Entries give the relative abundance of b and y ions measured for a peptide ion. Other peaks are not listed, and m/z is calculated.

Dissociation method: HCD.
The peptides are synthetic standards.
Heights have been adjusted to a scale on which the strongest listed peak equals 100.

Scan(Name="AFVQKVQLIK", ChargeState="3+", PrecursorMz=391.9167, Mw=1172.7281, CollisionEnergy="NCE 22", mz_array=np.array([147.113, 219.113, 260.197, 318.181, 364.755, 373.281, 428.784, 478.319, 501.340, 551.853, 600.408, 728.503, 856.561]), intensity_array=np.array([5, 20, 2, 1, 3, 2, 14, 100, 3, 23, 6, 16, 2]), ann=["y1", "b2", "y2", "b3", "y6++", "y3", "y7++", "y8++", "y4", "y9++", "y5", "y6", "y7"])

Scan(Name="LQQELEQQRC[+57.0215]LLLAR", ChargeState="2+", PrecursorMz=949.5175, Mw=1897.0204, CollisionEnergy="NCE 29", mz_array=np.array([175.119, 242.150, 246.156, 359.240, 370.208, 472.324, 499.251, 579.332, 585.408, 612.335, 657.317, 700.396, 713.859, 741.378, 745.439, 770.401, 826.943, 828.946, 892.975, 1153.596, 1539.795, 1652.879, 1723.916]), intensity_array=np.array([100, 38, 22, 32, 16, 14, 26, 65, 9, 10, 22, 80, 19, 8, 20, 17, 8, 15, 8, 10, 11, 8, 36]), ann=["y1", "b2", "y2", "y3", "b3", "y4", "b4", "y9++", "y5", "b5", "b10++", "y11++", "b11++", "b6", "y6", "b12++", "b13++", "y13++", "y14++", "b9", "b12", "b13", "b14"])

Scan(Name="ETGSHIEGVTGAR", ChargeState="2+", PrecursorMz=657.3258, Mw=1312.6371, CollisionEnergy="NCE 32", mz_array=np.array([175.119, 303.178, 404.225, 470.254, 512.210, 513.770, 542.281, 560.315, 592.805, 625.294, 689.358, 754.337, 802.442, 939.501, 1083.554]), intensity_array=np.array([14, 4, 12, 40, 23, 16, 23, 43, 31, 28, 100, 12, 62, 15, 12]), ann=["y1", "y3", "y4", "y9++", "b5", "y10++", "y11++", "y6", "y12++", "b6", "y7", "b7", "y8", "y9", "y11"])

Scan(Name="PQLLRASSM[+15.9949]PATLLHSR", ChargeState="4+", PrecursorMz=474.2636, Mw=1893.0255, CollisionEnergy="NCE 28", mz_array=np.array([175.119, 200.109, 226.119, 256.651, 262.151, 313.193, 339.203, 363.716, 383.732, 399.210, 427.248, 447.761, 500.766, 512.294, 519.284, 549.292, 556.979, 584.811, 599.665, 608.388, 625.378, 635.335, 691.877, 726.426, 766.457, 797.463, 853.489, 894.516, 1000.524]), intensity_array=np.array([8, 25, 34, 16, 22, 8, 6, 10, 3, 80, 19, 21, 100, 74, 5, 4, 17, 17, 10, 2, 42, 17, 4, 89, 1, 9, 1, 16, 10]), ann=["y1", "y3++", "b2", "y4++", "y2", "y5++", "b3", "y6++", "b7++", "y3", "b8++", "y8++", "b9++", "y4", "y14+++", "b10++", "y15+++", "b11++", "y16+++", "b5", "y5", "b12++", "b13++", "y6", "b7", "y7", "b8", "y8", "b9"])

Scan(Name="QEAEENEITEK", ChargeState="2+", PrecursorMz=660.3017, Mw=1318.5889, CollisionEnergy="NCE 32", mz_array=np.array([147.113, 258.108, 276.155, 329.146, 377.203, 490.287, 619.330, 733.373, 862.415, 991.458, 1062.495, 1173.491, 1191.538]), intensity_array=np.array([47, 34, 32, 13, 100, 41, 16, 55, 78, 46, 88, 5, 12]), ann=["y1", "b2", "y2", "b3", "y3", "y4", "y5", "y6", "y7", "y8", "y9", "b10", "y10"])

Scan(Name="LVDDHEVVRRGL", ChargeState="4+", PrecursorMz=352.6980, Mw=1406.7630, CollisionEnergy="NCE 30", mz_array=np.array([132.102, 213.160, 300.701, 322.526, 345.224, 350.235, 360.868, 399.211, 414.756, 426.230, 432.234, 483.286, 532.280, 540.799, 598.313, 699.462]), intensity_array=np.array([6, 2, 2, 21, 2, 12, 18, 23, 27, 3, 11, 78, 5, 45, 100, 2]), ann=["y1", "b2", "y5++", "y8+++", "y3", "y6++", "y9+++", "y10+++", "y7++", "b11+++", "y11+++", "y8++", "b9++", "y9++", "y10++", "y6"])

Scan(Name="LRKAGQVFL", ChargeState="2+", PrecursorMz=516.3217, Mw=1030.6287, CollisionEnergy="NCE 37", mz_array=np.array([132.102, 263.677, 270.192, 279.170, 327.706, 377.240, 398.287, 450.774, 459.780, 469.325, 526.346, 654.405, 753.473, 900.541, 918.552]), intensity_array=np.array([18, 2, 16, 80, 14, 24, 8, 4, 4, 10, 18, 100, 47, 8, 4]), ann=["y1", "b5++", "b2", "y2", "b6++", "b7++", "b3", "b8++", "y8++", "b4", "b5", "b6", "b7", "b8", "y8"])

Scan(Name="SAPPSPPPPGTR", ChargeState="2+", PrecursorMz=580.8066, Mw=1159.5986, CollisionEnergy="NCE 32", mz_array=np.array([312.677, 361.203, 404.719, 453.246, 501.772, 527.294, 624.346, 721.399, 808.431, 905.484]), intensity_array=np.array([2, 15, 1, 6, 100, 2, 5, 14, 5, 12]), ann=["y6++", "y7++", "y8++", "y9++", "y10++", "y5", "y6", "y7", "y8", "y9"])

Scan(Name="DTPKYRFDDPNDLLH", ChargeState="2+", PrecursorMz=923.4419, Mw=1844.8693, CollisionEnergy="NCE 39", mz_array=np.array([156.077, 217.082, 269.161, 382.245, 569.762, 605.293, 675.310, 708.367, 732.823, 761.394, 908.462, 1023.489, 1138.516, 1349.612, 1464.639, 1577.723]), intensity_array=np.array([100, 2, 15, 2, 2, 2, 2, 3, 4, 2, 4, 20, 31, 5, 10, 1]), ann=["y1", "b2", "y2", "y3", "b9++", "b5", "b11++", "y6", "b12++", "b6", "b7", "b8", "b9", "b11", "b12", "b13"])

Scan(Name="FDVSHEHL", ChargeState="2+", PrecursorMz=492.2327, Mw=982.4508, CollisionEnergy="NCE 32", mz_array=np.array([132.102, 263.103, 268.135, 269.161, 311.651, 361.185, 362.171, 398.203, 418.698, 426.685, 449.203, 535.262, 586.262, 622.294, 715.305, 721.363, 836.390, 852.363]), intensity_array=np.array([9, 100, 9, 74, 16, 24, 6, 33, 21, 10, 2, 34, 5, 95, 12, 58, 71, 9]), ann=["y1", "b2", "y4++", "y2", "y5++", "y6++", "b3", "y3", "y7++", "b7++", "b4", "y4", "b5", "y5", "b6", "y6", "y7", "b7"])